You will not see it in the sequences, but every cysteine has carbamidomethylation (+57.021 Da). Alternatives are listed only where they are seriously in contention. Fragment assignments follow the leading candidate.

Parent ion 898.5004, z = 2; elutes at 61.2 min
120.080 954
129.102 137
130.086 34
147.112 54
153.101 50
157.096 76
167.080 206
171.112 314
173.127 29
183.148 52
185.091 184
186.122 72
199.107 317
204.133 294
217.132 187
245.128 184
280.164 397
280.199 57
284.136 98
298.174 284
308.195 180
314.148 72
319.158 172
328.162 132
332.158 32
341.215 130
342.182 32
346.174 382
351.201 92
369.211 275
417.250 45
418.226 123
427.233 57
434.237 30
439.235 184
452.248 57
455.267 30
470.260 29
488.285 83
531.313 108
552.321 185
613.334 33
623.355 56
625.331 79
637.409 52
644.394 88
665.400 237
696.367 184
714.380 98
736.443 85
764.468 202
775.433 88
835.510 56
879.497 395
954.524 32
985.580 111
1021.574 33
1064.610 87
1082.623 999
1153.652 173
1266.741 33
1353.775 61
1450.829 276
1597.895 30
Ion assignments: 120.080 immonium F, 129.102 y1-H2O, 130.086 y1-NH3, 147.112 y1, 157.096 internal PS-CO, 167.080 internal PS-H2O, 171.112 a2, 185.091 internal PS, 186.122 y2-H2O, 199.107 b2, 204.133 y2, 217.132 internal PF-CO, 245.128 internal PF, 280.164 internal PSL-H2O, 298.174 internal PSL, 308.195 internal PPI, 314.148 internal FPS-H2O, 319.158 y3, 328.162 b3-H2O, 332.158 internal FPS, 342.182 internal PFP, 346.174 b3, 369.211 internal PSLA, 418.226 y4, 439.235 internal PPIM, 455.267 internal PIML, 531.313 y5, 552.321 internal PPIML, 613.334 internal PFPSLA, 625.331 b6-H2O, 644.394 y6, 665.400 internal PPIMLL, 696.367 b7-H2O, 714.380 b7, 775.433 y7, 1021.574 b10, 1064.610 y10-H2O, 1082.623 y10, 1153.652 y11, 1266.741 y12, 1353.775 y13, 1450.829 y14, 1597.895 y15
Proposed sequence: TPFPSLAPPIMLLVDGK (confidence 0.99)
Mods: none
Chemical formula: C85H138N18O22S
Calculated mass: 1794.9954 Da
Share of listed intensity explained: 82%
Bonds covered: 13 of 16
From protein: Pre T-cell antigen receptor alpha (PTCRA, Q6ISU1)
Residues: 24-40
Species: Homo sapiens
Order not shown by the fragments: T1-P2, P8-I10

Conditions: Organism(s): Homo sapiens. The data were collected using HCD fragmentation.